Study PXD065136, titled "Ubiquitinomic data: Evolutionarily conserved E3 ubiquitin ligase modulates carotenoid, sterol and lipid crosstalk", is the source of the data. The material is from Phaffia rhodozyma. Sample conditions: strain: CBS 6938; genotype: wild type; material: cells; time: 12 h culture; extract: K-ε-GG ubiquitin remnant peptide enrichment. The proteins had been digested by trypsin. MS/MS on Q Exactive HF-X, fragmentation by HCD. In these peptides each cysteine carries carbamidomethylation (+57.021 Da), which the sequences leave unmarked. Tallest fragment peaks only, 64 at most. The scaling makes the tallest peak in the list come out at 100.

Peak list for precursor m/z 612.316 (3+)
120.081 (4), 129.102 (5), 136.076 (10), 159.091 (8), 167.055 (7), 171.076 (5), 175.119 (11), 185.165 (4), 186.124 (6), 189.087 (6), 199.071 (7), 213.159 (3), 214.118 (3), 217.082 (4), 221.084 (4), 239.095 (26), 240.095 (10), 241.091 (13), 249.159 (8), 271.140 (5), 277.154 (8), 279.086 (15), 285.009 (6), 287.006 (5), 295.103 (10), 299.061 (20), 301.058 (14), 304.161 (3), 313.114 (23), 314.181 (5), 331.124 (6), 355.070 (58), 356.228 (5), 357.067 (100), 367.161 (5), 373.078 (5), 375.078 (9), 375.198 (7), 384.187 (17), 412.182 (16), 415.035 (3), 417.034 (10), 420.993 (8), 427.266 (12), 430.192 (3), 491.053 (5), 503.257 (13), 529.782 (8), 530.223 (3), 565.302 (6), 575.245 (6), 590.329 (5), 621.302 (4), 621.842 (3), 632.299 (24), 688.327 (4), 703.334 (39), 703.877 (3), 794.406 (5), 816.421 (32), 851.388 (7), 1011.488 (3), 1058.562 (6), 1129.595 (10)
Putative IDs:
  ESNVYLAK[GG]LAEQAER (0.99)
PTMs: a diglycine remnant of ubiquitin on K8 | Chemical formula: C78H127N23O28 | Share of listed intensity explained: 37% | Order not fixed by the main ion series: E1-S2
Peak annotations: y6 (703.33) | y7 (816.42) | y5 (632.30) | b3-H2O (313.11) | b4-H2O (412.18) | y4 (503.26) | internal LAK[GG] (427.27) | y1 (175.12) | y9 (1129.60) | immonium Y (136.08) | y8++ (529.78) | y3 (375.20) | b2-H2O (199.07) | b3 (331.12) | y9++ (565.30) | b5-H2O (575.25) | a2 (189.09) | y8 (1058.56) | internal YLAK[GG] (590.33) | b6-H2O (688.33) | b2 (217.08) | b4 (430.19) | y10++ (621.84) | y2 (304.16)